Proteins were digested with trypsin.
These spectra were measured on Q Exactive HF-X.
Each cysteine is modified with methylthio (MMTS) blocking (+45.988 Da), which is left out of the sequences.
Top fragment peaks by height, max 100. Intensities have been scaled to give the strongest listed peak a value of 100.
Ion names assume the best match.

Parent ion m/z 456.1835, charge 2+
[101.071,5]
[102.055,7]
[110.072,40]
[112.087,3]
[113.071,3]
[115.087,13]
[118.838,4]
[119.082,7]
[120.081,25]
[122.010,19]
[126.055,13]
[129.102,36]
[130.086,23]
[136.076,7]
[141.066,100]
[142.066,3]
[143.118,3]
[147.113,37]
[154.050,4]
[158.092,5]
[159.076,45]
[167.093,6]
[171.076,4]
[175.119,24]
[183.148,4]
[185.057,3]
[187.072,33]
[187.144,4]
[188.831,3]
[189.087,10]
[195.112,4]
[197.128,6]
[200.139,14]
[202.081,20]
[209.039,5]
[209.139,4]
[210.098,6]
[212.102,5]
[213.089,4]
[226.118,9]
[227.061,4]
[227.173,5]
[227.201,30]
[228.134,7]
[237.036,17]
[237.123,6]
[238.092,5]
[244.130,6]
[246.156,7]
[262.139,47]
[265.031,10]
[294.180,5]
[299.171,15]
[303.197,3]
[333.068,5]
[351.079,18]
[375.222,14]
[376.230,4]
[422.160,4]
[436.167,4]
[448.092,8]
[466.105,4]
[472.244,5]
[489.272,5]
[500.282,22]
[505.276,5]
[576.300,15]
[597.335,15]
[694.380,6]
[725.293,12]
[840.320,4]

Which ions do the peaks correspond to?
  147.113 y1
  262.139 y2
  375.222 y3
  489.272 y4
  576.300 y5
  725.293 y6
  840.320 y7
  187.072 b2
  129.102 y1-H2O
  130.086 y1-NH3
  244.130 y2-H2O
  472.244 y4-NH3
  159.076 a2
  333.068 internal-CSN-H2O
  351.079 internal-CSN
  466.105 internal-DCSN

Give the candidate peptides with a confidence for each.
* ADCSNIDK (confidence 99%)

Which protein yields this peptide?
MOB-like protein phocein (MOB4, Q9Y3A3), residues 49 to 56.